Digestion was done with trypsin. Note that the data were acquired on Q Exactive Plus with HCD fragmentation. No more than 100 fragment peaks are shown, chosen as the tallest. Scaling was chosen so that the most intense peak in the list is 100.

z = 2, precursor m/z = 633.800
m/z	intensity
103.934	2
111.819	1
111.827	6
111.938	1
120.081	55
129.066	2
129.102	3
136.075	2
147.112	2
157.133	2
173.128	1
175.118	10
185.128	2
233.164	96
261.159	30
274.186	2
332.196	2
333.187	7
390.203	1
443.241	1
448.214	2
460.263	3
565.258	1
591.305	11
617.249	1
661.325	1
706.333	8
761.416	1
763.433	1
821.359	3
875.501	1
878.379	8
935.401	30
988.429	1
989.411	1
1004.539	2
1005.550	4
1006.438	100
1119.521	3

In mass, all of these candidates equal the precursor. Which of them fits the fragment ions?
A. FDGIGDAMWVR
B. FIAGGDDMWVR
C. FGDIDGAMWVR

FIAGGDDMWVR, candidate B. b and y ions with a match: 5 for A, 12 for B and 5 for C.

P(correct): 99%
Peaks accounted for: 1006.438 (y9), 233.164 (a2), 120.081 (imm. F), 261.159 (b2), 935.401 (y8), 591.305 (y4), 175.118 (y1), 706.333 (y5), 878.379 (y7), 460.263 (y3), 821.359 (y6), 1119.521 (y10), 332.196 (b3), 157.133 (int IA-CO), 185.128 (int IA), 129.066 (int AG), 274.186 (y2), 443.241 (y3-NH3), 989.411 (y9-NH3), 988.429 (y9-H2O)